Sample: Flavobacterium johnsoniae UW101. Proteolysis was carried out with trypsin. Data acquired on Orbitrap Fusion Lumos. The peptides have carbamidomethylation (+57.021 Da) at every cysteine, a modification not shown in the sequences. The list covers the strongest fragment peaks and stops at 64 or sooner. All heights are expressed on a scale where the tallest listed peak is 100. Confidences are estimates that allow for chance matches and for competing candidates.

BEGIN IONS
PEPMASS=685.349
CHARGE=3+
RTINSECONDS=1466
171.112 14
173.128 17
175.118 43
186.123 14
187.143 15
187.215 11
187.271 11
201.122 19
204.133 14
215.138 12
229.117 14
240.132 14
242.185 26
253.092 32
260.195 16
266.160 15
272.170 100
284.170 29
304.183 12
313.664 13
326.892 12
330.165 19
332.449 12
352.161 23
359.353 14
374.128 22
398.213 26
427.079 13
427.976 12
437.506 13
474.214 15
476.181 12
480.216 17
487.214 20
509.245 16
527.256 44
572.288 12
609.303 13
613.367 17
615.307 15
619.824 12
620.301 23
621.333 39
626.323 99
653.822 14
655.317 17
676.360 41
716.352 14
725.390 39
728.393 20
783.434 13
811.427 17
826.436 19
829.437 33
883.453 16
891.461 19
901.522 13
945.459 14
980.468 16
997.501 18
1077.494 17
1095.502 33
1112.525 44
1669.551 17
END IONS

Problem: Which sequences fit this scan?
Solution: IKNGSDITLDNGTVVENHK - very high

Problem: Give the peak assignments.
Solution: 626.323 [y5], 1112.525 [y10], 527.256 [y4], 725.390 [y6], 829.437 [b8], 1095.502 [y10-NH3], 284.170 [y2], 242.185 [b2], 398.213 [y3], 374.128 [int. NGSD], 728.393 [b7], 826.436 [y7], 201.122 [int. TV], 330.165 [int. DIT], 997.501 [y9], 811.427 [b8-H2O], 655.317 [y12-NH3^2+], 173.128 [int. TV-CO], 480.216 [int. VENH], 980.468 [y9-NH3], 509.245 [y4-H2O], 883.453 [y8], 187.143 [int. IT-CO], 266.160 [y2-H2O], 615.307 [b6], 229.117 [int. DI], 945.459 [b18-H2O^2+], 313.664 [y5^2+], 215.138 [int. IT]

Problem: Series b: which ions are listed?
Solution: b2, b6, b7 and b8.

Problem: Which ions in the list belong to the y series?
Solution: y2, y3, y4, y5, y6, y7, y8, y9 and y10.

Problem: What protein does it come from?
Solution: Ribonuclease Z (rnz, A5FB77), residues 176 to 194.

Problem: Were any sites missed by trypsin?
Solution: 1 skipped, after K2.